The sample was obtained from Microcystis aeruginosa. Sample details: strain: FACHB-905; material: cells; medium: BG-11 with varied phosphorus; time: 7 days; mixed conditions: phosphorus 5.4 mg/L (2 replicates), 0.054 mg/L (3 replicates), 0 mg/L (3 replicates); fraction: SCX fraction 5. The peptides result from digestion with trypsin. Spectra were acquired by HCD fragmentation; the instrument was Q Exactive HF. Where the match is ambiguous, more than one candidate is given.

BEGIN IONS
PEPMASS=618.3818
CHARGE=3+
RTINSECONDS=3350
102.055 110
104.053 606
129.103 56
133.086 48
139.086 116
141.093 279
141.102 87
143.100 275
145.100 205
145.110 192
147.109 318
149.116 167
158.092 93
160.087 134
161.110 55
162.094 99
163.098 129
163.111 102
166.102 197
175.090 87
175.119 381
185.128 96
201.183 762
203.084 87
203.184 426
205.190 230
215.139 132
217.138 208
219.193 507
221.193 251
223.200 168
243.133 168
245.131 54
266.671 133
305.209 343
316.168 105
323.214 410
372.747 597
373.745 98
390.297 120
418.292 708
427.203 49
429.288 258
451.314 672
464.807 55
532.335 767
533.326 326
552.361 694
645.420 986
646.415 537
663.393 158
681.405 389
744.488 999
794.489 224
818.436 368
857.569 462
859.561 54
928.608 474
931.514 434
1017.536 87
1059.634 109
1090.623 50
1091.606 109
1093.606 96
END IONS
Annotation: 451.31: y(1) +K[iTRAQ8plex], 552.36: y(2) +T, 681.41: y(3) +E, 794.49: y(4) +L, 418.29: b(1) +[iTRAQ8plex]-I, 532.34: b(2) +N, 645.42: b(3) +L, 744.49: b(4) +V, 857.57: b(5) +L, 928.61: b(6) +A, 1059.63: b(7) +M, 663.39: y(3)-18, 390.30: a(1), 175.09: internal AM-28, 185.13: internal LA, 203.08: internal AM, 215.14: internal LE-28, 243.13: internal LE, 245.13: internal ML, 316.17: internal LAM, 102.06: immonium E, 104.05: immonium M, 305.21: cleaved tag
Match: [iTRAQ8plex]-INLVLAMLETK[iTRAQ8plex]
ID confidence: 99%
Lower-ranked matches: none
Modified residues: an iTRAQ 8-plex tag on the N-terminus and an iTRAQ 8-plex tag on K11 | Explained intensity: 48% | Cleavages seen: 10 of 10 | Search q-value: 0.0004 | From protein: TPR repeat protein (MAE_33875, B3DF99) | Protein positions: 78-88 | Measured neutral mass: 1852.124 Da | Stretches of unproven order: none